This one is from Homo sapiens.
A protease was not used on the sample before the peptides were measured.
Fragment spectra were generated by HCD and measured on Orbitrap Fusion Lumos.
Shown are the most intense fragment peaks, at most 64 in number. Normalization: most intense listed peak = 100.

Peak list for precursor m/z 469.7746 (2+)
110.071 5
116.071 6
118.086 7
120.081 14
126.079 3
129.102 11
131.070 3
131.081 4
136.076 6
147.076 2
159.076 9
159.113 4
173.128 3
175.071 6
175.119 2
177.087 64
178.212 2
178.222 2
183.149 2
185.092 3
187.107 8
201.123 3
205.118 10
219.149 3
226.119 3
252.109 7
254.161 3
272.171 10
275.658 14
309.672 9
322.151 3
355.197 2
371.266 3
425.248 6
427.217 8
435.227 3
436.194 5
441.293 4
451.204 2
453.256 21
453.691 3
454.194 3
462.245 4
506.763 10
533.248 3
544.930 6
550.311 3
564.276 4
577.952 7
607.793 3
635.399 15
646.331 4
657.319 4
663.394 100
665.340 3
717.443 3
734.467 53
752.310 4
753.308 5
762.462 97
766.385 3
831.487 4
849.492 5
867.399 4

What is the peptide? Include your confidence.
1. RPQAPLVSA 99%

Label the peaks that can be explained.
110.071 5 unknown
116.071 6 unknown
118.086 7 unknown
120.081 14 unknown
126.079 3 unknown
129.102 11 unknown
131.070 3 unknown
131.081 4 unknown
136.076 6 unknown
147.076 2 unknown
159.076 9 y2-H2O
159.113 4 VS-CO internal
173.128 3 unknown
175.071 6 unknown
175.119 2 unknown
177.087 64 y2
178.212 2 unknown
178.222 2 unknown
183.149 2 unknown
185.092 3 unknown
187.107 8 VS internal
201.123 3 unknown
205.118 10 unknown
219.149 3 unknown
226.119 3 PQ internal
252.109 7 unknown
254.161 3 b2
272.171 10 unknown
275.658 14 b5++
309.672 9 unknown
322.151 3 unknown
355.197 2 unknown
371.266 3 unknown
425.248 6 b8++
427.217 8 unknown
435.227 3 unknown
436.194 5 unknown
441.293 4 unknown
451.204 2 unknown
453.256 21 b4
453.691 3 unknown
454.194 3 unknown
462.245 4 unknown
506.763 10 unknown
533.248 3 unknown
544.930 6 unknown
550.311 3 b5
564.276 4 unknown
577.952 7 unknown
607.793 3 unknown
635.399 15 a6
646.331 4 unknown
657.319 4 unknown
663.394 100 b6
665.340 3 unknown
717.443 3 unknown
734.467 53 a7
752.310 4 unknown
753.308 5 unknown
762.462 97 b7
766.385 3 unknown
831.487 4 b8-H2O
849.492 5 b8
867.399 4 unknown